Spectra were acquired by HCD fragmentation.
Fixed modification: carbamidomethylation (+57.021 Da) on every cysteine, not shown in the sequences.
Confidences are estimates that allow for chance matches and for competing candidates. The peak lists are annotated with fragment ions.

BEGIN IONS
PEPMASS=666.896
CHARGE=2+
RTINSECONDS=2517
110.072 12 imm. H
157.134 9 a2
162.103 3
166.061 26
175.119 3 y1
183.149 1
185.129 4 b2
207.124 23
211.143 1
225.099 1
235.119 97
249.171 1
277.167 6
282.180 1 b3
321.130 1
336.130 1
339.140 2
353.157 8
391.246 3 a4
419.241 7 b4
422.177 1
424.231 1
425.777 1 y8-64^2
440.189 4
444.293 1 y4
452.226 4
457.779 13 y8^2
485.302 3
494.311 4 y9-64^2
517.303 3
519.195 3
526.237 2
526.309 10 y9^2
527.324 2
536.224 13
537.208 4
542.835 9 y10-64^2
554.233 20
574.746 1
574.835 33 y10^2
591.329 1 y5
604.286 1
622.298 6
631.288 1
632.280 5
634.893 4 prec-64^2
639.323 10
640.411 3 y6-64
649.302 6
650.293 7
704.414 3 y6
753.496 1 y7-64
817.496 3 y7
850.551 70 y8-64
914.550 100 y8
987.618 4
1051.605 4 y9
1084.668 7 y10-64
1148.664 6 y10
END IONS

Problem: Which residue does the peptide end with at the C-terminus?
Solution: Arginine [R].

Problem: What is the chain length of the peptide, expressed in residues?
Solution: Length: 12 residues.

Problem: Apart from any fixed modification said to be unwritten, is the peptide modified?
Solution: Yes. On the peptide: oxidation on M8.

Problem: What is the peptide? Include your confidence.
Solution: AIPHPLIM(ox)GVIR (very high)

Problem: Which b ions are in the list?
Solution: b2, b3 and b4.

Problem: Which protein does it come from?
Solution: COP9 signalosome complex subunit 2 (COPS2, P61201), residues 227 to 238.